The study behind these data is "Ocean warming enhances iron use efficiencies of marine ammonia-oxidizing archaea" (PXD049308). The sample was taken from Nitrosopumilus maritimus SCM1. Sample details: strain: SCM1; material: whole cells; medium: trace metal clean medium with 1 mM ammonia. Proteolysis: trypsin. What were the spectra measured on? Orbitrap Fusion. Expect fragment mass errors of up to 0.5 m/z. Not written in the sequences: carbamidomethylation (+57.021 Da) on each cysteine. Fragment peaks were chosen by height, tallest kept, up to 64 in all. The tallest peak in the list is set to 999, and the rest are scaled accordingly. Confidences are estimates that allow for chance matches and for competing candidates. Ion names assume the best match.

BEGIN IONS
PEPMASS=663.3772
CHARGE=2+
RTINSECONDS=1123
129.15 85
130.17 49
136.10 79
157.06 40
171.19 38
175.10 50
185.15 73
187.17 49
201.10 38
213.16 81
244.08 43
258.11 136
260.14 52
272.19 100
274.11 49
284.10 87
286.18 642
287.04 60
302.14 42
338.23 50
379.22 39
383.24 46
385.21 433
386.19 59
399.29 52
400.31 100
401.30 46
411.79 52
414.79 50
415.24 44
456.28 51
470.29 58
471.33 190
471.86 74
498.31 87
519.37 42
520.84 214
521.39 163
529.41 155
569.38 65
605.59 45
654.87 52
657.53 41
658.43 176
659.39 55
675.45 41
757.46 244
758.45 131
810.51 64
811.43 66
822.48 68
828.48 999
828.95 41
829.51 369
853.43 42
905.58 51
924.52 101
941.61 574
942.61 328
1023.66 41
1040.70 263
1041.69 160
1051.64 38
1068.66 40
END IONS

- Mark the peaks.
  157.06 -> y1-H2O | 175.10 -> y1 | 258.11 -> a3 | 272.19 -> y2 | 286.18 -> b3 | 379.22 -> y6²⁺ | 383.24 -> y3-NH3 | 385.21 -> b4 | 386.19 -> b4 isotope | 400.31 -> y3 | 414.79 -> y7²⁺ | 470.29 -> a5 | 471.33 -> y8²⁺ | 498.31 -> b5 | 520.84 -> y9²⁺ | 529.41 -> y4 | 569.38 -> b6 | 658.43 -> y5 | 659.39 -> y5 isotope | 757.46 -> y6 | 758.45 -> y6 isotope | 810.51 -> y7-H2O | 811.43 -> y7-NH3 | 828.48 -> y7 | 924.52 -> y8-NH3 | 941.61 -> y8 | 942.61 -> y8 isotope | 1023.66 -> y9-NH3 | 1040.70 -> y9 | 1041.69 -> y9 isotope

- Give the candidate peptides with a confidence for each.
  DGIVIAVEEKPR
P(correct): 99%

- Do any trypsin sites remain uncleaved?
  Count: 0.

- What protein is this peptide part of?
  Proteasome endopeptidase complex (Nmar_0811, A9A5J6), residues 44 to 55.

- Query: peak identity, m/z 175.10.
  m/z 175.10 = y1; the last residue (R), charge 1+.

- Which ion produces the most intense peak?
  m/z 828.48, ion y7, the last 7 residues (AVEEKPR), charge 1+.